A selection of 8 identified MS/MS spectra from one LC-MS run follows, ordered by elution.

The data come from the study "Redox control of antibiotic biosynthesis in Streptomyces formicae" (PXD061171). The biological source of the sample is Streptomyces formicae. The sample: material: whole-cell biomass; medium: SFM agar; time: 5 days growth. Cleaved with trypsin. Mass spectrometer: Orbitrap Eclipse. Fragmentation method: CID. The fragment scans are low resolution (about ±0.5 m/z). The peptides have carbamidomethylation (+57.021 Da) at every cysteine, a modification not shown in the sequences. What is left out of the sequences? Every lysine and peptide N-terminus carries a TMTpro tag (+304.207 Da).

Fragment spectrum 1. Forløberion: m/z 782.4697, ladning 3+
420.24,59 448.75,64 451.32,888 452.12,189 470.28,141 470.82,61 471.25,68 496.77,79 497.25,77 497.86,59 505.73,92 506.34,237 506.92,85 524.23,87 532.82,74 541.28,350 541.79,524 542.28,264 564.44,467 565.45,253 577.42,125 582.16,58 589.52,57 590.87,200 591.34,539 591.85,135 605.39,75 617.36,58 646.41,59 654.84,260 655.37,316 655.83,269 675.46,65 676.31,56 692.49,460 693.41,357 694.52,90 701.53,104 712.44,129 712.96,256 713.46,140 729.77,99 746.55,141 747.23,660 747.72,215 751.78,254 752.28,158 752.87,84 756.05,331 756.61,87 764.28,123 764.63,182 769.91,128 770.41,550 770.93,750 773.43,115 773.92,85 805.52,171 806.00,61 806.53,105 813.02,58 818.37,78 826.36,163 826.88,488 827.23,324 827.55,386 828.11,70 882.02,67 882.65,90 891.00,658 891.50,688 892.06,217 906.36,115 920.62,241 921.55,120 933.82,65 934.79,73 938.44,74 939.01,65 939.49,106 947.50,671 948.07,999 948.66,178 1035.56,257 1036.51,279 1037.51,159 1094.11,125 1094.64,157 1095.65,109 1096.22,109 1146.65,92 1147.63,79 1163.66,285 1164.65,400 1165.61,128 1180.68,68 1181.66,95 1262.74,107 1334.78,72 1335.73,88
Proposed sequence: ALVLHTAAVQDDIQIK via the M+2 peak [0.95]
PTMs: only the fixed ones | Matched intensity: 37% | Measured neutral mass: 2344.387 Da (M+2 peak) | Order taken from the database: A1-L4, H5-T6
Assignments: 451.32 -> y1, 947.50 -> b15++, 891.00 -> b14++, 770.41 -> b12++, 591.34 -> b9++, 541.79 -> b8++, 826.88 -> b13++, 564.44 -> y2, 692.49 -> y3, 655.37 -> b10++, 1163.66 -> y7, 1035.56 -> y6, 920.62 -> y5, 452.12 -> y1 isotope, 805.52 -> y4, 470.28 -> b6++, 712.44 -> b11++, 1262.74 -> y8, 939.49 -> b6, 701.53 -> b4, 1146.65 -> y7-NH3, 1147.63 -> y7-NH3 isotope, 1180.68 -> b9, 675.46 -> y3-NH3, 813.02 -> y12-H2O++

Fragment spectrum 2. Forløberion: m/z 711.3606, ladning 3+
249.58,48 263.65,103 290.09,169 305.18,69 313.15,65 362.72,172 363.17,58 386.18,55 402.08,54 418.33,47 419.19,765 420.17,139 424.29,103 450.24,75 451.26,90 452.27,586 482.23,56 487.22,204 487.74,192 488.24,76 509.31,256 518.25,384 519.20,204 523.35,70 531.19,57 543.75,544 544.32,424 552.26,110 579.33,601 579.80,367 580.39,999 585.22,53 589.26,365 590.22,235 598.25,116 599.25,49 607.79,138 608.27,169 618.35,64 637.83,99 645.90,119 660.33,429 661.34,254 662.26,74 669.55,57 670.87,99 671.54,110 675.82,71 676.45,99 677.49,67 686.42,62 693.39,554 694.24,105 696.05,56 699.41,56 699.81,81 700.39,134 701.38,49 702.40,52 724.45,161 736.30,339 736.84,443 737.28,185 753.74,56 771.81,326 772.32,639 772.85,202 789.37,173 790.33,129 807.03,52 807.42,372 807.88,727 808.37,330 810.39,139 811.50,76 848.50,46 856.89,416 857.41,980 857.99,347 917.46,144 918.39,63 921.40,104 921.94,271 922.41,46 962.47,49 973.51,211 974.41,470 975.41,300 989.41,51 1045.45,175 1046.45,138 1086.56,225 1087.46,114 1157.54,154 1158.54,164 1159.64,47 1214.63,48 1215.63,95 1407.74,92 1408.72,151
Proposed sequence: TFQEYLAGQEAAVEDR via the M+1 peak [0.99]
PTMs: only the fixed ones | Matched intensity: 42% | Measured neutral mass: 2131.060 Da (M+1 peak) | Order taken from the database: T1-E4, D15-R16
Assignments: 857.41 -> b13++, 419.19 -> y3, 807.88 -> b12++, 974.41 -> y9, 736.84 -> b10++, 660.33 -> y6, 518.25 -> y4, 579.80 -> y11++, 589.26 -> y5, 771.81 -> b11++, 975.41 -> y9 isotope, 921.94 -> b14++, 1086.56 -> b6, 973.51 -> b5, 487.74 -> y9++, 1045.45 -> y10, 789.37 -> y7, 290.09 -> y2, 608.27 -> b8++, 1158.54 -> y11, 1157.54 -> b7, 917.46 -> y8, 420.17 -> y3 isotope, 810.39 -> b4, 1046.45 -> y10 isotope, 1087.46 -> b6 isotope, 811.50 -> b4 isotope, 450.24 -> y8-H2O++, 523.35 -> y10++, 918.39 -> y8 isotope, 402.08 -> y3-NH3, 1214.63 -> b8, 1159.64 -> y11 isotope

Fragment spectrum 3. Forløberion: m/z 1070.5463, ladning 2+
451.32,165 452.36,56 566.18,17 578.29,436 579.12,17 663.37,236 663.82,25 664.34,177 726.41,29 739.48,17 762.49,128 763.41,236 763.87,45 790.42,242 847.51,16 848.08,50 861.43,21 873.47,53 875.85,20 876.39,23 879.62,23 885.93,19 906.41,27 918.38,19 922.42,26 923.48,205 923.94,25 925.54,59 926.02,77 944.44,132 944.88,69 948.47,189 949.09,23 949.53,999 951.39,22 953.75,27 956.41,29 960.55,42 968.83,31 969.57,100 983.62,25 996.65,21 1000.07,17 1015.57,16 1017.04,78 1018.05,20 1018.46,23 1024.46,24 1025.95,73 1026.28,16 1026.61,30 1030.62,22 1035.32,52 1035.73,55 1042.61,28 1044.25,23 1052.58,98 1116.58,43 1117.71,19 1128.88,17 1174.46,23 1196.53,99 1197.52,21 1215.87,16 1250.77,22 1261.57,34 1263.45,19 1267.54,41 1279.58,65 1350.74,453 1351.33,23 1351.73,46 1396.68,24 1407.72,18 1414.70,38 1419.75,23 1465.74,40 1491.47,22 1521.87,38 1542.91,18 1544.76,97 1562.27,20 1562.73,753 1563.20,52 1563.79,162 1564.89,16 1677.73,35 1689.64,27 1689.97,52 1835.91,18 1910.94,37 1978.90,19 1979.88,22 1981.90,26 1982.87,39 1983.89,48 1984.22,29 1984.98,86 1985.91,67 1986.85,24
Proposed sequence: GTDPN[Deamidated]AYGDAFGAFK [0.99]
PTMs: deamidation on N5 | Matched intensity: 41% | Measured neutral mass: 2139.078 Da | Order taken from the database: G1-T2, G8-D9, G12-F14
Assignments: 1562.73 -> y12, 1350.74 -> y10, 578.29 -> b3, 790.42 -> b5, 451.32 -> y1, 944.44 -> y6, 762.49 -> a5, 1196.53 -> b9, 1544.76 -> y12-H2O, 1279.58 -> y9, 452.36 -> y1 isotope, 873.47 -> y5, 1116.58 -> y8, 1267.54 -> b10, 1465.74 -> y11, 1414.70 -> b11, 1677.73 -> y13, 1261.57 -> y9-H2O, 726.41 -> y4, 1042.61 -> y7-NH3, 1689.64 -> b14, 1024.46 -> b7, 1396.68 -> b11-H2O, 861.43 -> b6, 1197.52 -> b9 isotope, 1117.71 -> y8 isotope, 579.12 -> b3 isotope

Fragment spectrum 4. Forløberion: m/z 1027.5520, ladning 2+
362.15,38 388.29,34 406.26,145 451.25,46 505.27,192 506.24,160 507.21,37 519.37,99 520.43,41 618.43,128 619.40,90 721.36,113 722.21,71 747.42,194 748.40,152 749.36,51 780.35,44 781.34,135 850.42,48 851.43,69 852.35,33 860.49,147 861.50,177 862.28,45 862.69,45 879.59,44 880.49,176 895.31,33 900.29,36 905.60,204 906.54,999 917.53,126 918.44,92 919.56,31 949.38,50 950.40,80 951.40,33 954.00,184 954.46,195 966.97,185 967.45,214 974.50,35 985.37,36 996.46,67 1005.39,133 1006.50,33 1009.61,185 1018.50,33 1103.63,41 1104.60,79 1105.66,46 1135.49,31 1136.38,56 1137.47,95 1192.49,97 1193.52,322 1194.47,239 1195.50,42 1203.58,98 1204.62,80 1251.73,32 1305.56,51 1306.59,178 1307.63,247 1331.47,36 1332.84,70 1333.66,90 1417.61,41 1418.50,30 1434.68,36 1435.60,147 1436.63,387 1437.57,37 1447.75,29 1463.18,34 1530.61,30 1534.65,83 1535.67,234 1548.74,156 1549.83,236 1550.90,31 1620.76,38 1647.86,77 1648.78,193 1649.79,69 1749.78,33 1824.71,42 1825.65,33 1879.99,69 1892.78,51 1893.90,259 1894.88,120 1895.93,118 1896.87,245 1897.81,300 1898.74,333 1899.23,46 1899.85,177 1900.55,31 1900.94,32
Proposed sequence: TLVELGWVETDATGTR via the M+2 peak [0.90]
PTMs: only the fixed ones | Matched intensity: 15% | Measured neutral mass: 2053.089 Da (M+2 peak) | Order taken from the database: T10-D11, A12-R16
Assignments: 747.42 -> b4, 505.27 -> y5, 860.49 -> b5, 406.26 -> b1, 618.43 -> b3, 917.53 -> b6, 721.36 -> y7, 519.37 -> b2, 1192.49 -> y11, 918.44 -> b6 isotope, 1305.56 -> y12, 949.38 -> y9, 850.42 -> y8, 520.43 -> b2 isotope, 1103.63 -> b7, 1417.61 -> y13-NH3, 1434.68 -> y13, 1135.49 -> y10, 1418.50 -> y13-NH3 isotope

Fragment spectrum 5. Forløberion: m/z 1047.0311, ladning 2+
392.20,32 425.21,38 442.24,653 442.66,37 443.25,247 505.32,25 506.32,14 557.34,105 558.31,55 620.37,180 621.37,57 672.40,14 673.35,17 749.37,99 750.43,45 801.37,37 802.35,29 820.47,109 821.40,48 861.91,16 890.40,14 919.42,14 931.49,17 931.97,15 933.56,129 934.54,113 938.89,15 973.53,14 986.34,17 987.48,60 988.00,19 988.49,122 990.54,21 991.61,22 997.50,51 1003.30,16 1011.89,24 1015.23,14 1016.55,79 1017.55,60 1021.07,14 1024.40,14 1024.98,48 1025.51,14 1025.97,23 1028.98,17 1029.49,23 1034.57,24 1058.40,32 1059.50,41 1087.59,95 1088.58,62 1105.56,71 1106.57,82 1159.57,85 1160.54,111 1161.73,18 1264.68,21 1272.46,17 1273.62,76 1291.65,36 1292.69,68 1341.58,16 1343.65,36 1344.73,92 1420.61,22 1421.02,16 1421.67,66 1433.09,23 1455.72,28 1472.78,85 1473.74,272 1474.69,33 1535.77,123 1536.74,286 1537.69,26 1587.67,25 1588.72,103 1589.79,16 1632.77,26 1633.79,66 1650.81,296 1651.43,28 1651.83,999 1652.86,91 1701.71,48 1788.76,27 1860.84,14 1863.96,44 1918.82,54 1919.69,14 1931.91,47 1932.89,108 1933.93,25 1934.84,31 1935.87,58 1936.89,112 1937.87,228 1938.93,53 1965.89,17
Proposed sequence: SIDEALTAWEDDPAVR via the M+1 peak [0.99]
PTMs: only the fixed ones | Matched intensity: 39% | Measured neutral mass: 2092.048 Da (M+1 peak) | Order taken from the database: P13-R16
Assignments: 442.24 -> y4, 1650.81 -> b12, 620.37 -> b3, 933.56 -> b6, 1535.77 -> b11, 820.47 -> b5, 557.34 -> y5, 749.37 -> b4, 1087.59 -> b8-H2O, 1472.78 -> y13, 1159.57 -> y10, 1016.55 -> b7-H2O, 1273.62 -> b9-H2O, 1105.56 -> b8, 1633.79 -> b12-NH3, 1088.58 -> b8-H2O isotope, 987.48 -> y8, 621.37 -> b3 isotope, 821.40 -> b5 isotope, 750.43 -> b4 isotope, 425.21 -> y4-NH3, 801.37 -> y7, 1343.65 -> y12, 1291.65 -> b9, 392.20 -> b1, 1058.40 -> y9, 1455.72 -> y13-NH3, 1632.77 -> b12-H2O, 505.32 -> b2, 1587.67 -> y14, 1034.57 -> b7, 672.40 -> y6

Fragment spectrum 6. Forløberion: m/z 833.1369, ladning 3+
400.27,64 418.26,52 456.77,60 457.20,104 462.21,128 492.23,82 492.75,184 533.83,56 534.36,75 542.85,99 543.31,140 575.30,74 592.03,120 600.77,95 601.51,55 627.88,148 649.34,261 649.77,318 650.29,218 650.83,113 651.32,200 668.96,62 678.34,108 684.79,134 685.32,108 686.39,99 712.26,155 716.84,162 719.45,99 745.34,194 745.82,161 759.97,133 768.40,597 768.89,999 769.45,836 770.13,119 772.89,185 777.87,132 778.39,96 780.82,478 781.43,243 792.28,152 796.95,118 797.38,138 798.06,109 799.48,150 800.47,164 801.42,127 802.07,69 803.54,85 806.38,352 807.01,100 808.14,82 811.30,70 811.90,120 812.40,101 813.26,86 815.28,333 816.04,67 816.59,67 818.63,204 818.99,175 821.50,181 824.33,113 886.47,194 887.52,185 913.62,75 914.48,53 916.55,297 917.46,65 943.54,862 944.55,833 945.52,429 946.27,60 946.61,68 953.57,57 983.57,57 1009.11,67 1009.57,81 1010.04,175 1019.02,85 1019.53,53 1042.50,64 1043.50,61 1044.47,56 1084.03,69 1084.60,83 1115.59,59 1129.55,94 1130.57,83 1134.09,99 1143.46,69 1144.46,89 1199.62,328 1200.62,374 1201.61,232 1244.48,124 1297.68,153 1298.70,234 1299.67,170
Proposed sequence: LGPGAVLATDPASVGPLTIETGR via the M+1 peak [0.99]
PTMs: only the fixed ones | Matched intensity: 27% | Measured neutral mass: 2496.389 Da (M+1 peak) | Order taken from the database: G2-V6, L7-A8, P16-T18, E20-R23
Assignments: 943.54 -> y9, 768.40 -> b14-H2O++, 1200.62 -> y12, 806.38 -> b15++, 1199.62 -> b10, 649.77 -> y13++, 781.43 -> b6-H2O, 1201.61 -> y12 isotope, 886.47 -> y8, 1297.68 -> y13, 799.48 -> b6, 462.21 -> y4, 600.77 -> y12++, 1129.55 -> y11, 1084.60 -> b9, 1130.57 -> y11 isotope, 575.30 -> y5, 1009.11 -> b19-H2O++, 1042.50 -> y10, 983.57 -> b8, 418.26 -> b1

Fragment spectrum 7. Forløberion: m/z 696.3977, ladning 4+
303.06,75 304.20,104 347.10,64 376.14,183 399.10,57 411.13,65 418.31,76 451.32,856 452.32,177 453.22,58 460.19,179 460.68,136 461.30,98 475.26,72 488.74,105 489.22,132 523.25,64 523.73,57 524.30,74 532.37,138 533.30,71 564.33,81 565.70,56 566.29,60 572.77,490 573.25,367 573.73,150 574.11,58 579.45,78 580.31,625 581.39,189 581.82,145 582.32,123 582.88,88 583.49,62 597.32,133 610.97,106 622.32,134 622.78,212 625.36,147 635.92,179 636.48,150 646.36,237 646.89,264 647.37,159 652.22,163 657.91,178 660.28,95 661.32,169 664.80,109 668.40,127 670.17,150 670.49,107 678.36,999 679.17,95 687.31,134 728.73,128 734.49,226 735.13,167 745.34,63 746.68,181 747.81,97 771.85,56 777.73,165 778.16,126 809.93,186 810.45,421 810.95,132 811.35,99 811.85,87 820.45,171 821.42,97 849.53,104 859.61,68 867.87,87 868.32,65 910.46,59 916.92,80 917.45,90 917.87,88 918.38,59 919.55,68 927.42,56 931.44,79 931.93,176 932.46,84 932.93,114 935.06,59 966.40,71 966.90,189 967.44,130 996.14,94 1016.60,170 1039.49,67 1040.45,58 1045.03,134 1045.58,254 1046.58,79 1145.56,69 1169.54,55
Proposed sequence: LICEVGSVEEAEIVVGVLEK via the M+2 peak [0.99]
PTMs: only the fixed ones | Matched intensity: 24% | Measured neutral mass: 2781.562 Da (M+2 peak) | Order taken from the database: I2-E4, G6-S7, E9-A11, E12-I13, G16-L18
Assignments: 451.32 -> y1, 580.31 -> y2, 810.45 -> y12++, 1045.58 -> y17++ or b7-H2O, 581.39 -> y2 isotope, 746.68 -> b11++, 452.32 -> y1 isotope, 820.45 -> b4, 849.53 -> y5, 821.42 -> b4 isotope, 916.92 -> b14++, 418.31 -> b1, 524.30 -> y7++, 919.55 -> b5, 859.61 -> y13++

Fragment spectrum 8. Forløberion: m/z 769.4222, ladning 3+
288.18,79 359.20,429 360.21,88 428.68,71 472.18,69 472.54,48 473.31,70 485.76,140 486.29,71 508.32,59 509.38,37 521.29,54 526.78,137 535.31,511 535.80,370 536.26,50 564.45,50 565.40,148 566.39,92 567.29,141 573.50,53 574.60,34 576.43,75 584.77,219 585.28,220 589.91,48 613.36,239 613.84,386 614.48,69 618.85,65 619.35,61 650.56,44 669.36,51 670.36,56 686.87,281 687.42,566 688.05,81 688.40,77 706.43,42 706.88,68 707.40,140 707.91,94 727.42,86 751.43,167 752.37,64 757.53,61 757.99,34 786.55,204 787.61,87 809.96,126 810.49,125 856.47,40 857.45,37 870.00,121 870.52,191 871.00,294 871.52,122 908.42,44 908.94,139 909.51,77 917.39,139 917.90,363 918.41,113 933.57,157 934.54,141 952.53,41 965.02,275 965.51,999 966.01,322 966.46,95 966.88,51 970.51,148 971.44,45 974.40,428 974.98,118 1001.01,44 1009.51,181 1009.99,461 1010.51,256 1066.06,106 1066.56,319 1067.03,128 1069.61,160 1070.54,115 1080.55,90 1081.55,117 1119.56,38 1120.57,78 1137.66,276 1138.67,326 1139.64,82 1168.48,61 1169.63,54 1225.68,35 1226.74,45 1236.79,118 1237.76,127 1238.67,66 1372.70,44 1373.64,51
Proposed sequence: TSAYENVVGFFVNTLALR via the M+1 peak [0.99]
PTMs: only the fixed ones | Matched intensity: 43% | Measured neutral mass: 2305.245 Da (M+1 peak) | Order taken from the database: T1-A3
Assignments: 687.42 -> y6, 535.31 -> b7++, 1009.99 -> b16++, 359.20 -> y3, 974.40 -> b15++, 917.90 -> b14++, 1066.56 -> b17++, 686.87 -> b10++, 1137.66 -> y10, 965.02 -> b15-H2O++, 613.36 -> b9++, 786.55 -> y7, 751.43 -> b11-H2O++, 1069.61 -> b7, 933.57 -> y8, 970.51 -> b6, 809.96 -> b12++, 1236.79 -> y11, 1070.54 -> b7 isotope, 1080.55 -> y9, 360.21 -> y3 isotope, 787.61 -> y7 isotope, 727.42 -> b4, 288.18 -> y2, 618.85 -> y11++, 670.36 -> y6-NH3, 573.50 -> y5, 669.36 -> y6-H2O, 564.45 -> b3, 971.44 -> b6 isotope, 1372.70 -> b10, 952.53 -> b6-H2O, 856.47 -> b5, 1225.68 -> b9